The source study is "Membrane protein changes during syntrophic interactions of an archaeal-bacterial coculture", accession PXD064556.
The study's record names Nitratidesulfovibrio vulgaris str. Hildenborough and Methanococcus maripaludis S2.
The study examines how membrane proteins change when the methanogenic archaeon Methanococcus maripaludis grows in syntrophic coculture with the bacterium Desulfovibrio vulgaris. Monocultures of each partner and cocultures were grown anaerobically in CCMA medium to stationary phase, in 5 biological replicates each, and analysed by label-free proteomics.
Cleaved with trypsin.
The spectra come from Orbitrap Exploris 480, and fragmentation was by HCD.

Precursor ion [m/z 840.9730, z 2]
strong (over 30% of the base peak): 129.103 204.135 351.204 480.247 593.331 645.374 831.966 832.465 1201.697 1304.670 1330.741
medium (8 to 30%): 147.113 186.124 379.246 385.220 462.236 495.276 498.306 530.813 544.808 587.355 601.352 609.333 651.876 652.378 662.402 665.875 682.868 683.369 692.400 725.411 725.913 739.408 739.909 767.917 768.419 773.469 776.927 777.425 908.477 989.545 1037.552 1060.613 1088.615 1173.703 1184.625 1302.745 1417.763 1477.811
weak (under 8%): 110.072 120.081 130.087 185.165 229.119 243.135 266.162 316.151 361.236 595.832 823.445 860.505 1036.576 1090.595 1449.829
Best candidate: RVEIFKSEVIEFGK (possible); or RVEIFKSEVLEFGK (possible)
The sequence fits with Ile and with Leu.
Observed mass: 1679.931 Da
Peaks accounted for, assuming the first: 351.204 [y3] | 832.465 [parent-NH3^2] | 1330.741 [b11] | 480.247 [y4] | 204.135 [y2] | 1201.697 [b10] | 645.374 [b5] | 129.103 [y1-H2O] | 831.966 [parent-H2O^2] | 593.331 [y5] | 1088.615 [b9] | 989.545 [b8] | 739.909 [b12^2 13C] | 739.408 [b12^2] | 773.469 [b6] | 147.113 [y1] | 665.875 [b11^2] | 498.306 [b4] | 1173.703 [a10] | 385.220 [b3] | 462.236 [y4-H2O] | 908.477 [y8] | 1477.811 [b12] | 692.400 [y6] | 544.808 [b9^2] | 601.352 [b10^2] | 768.419 [b13^2 13C] | 1302.745 [a11] | 1060.613 [a9] | 186.124 [y2-H2O] | 767.917 [b13^2] | 495.276 [b8^2] | 243.135 [int. EI] | 130.087 [y1-NH3] | 120.081 [imm F] | 229.119 [int. VE] | 316.151 [int. SEV] | 860.505 [b7] | 1036.576 [y9]